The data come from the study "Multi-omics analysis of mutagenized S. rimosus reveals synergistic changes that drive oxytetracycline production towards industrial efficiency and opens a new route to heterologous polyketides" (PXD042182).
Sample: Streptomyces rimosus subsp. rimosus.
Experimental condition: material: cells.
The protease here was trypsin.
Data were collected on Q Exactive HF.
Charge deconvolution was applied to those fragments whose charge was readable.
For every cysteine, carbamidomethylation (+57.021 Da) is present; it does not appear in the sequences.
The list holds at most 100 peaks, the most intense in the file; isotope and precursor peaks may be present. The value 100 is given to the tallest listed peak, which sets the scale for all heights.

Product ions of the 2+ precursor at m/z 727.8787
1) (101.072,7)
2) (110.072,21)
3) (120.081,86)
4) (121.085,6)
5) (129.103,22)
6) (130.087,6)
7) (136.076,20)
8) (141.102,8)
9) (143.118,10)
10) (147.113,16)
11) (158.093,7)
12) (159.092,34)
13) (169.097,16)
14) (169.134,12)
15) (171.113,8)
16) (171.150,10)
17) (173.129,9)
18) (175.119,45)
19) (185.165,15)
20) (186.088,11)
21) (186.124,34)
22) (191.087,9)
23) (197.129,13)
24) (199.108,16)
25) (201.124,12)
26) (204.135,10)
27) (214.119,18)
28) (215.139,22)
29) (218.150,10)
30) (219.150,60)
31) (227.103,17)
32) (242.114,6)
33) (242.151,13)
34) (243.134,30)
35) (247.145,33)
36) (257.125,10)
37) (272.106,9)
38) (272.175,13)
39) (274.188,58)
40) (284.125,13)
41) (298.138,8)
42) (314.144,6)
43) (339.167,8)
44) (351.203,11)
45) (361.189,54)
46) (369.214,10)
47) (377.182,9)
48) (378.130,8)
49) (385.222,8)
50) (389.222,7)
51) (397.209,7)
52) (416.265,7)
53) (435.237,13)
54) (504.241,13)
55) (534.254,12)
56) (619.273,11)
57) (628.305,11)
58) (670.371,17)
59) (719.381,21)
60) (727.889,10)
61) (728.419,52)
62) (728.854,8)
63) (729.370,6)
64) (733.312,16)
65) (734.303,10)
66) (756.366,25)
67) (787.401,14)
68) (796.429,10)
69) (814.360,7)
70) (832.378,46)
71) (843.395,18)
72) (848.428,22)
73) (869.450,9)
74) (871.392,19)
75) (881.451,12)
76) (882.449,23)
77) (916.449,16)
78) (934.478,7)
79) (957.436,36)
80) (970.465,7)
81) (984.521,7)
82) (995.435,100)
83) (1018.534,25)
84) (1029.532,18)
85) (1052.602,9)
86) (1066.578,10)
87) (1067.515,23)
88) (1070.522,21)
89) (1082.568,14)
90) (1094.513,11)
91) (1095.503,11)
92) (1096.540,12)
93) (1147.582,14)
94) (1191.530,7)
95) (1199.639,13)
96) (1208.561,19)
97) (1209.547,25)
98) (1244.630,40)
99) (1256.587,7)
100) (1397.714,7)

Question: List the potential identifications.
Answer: VVWLNSPSNPEGR
Confidence: 0.90

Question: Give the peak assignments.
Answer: y1-NH3 = 158.093 | immonium W = 159.092 | a2 = 171.150 | y1 = 175.119 | y3 = 361.189 | b3 = 385.222 | y7 = 756.366 | b7 = 796.429 | y8 = 843.395 | y9 = 957.436 | y10 = 1070.522 | y11 = 1256.587